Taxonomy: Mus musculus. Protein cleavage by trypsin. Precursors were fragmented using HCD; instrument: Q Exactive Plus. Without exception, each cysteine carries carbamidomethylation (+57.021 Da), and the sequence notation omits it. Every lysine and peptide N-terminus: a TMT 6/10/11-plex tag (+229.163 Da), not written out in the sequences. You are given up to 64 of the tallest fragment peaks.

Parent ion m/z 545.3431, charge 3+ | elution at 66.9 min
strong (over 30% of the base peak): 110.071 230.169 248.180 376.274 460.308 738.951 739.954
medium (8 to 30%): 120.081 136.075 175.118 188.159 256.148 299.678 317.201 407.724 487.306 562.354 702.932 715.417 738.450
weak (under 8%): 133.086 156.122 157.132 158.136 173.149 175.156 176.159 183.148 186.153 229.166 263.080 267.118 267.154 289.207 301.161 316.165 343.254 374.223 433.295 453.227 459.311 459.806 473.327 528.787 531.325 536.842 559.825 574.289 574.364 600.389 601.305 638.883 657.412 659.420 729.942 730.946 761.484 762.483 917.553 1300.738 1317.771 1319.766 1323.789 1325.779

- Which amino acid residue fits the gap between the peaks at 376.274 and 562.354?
  The separation is 186.080, consistent with tryptophan (W) at residue mass 186.079.

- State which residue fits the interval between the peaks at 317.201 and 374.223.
  Taking the difference yields 57.022, in agreement with glycine (G), residue mass 57.021.

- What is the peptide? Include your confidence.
  SGLLDKWK (prob. 0.99)

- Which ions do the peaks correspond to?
  y1+ (376.274), y2+ (562.354), y3++ (460.308), y5++ (574.364), y7++ (659.420), b1+ (317.201), b2+ (374.223), b3+ (487.306), b4+ (600.389), b5+ (715.417), b6++ (536.842), a1+ (289.207), a3+ (459.311), tag ion (230.169)

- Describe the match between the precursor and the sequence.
  By calculation the m/z is 545.3463, which means an error of -5.9 ppm.

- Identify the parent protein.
  Signal peptidase complex subunit 2 (Spcs2, Q9CYN2), residues 33 to 40.

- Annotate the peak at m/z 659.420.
  The ion y7++ gives the peak at m/z 659.420; it corresponds to the last 7 residues (GLLDKWK), charge 2+.

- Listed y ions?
  y1, y2, y3, y5 and y7.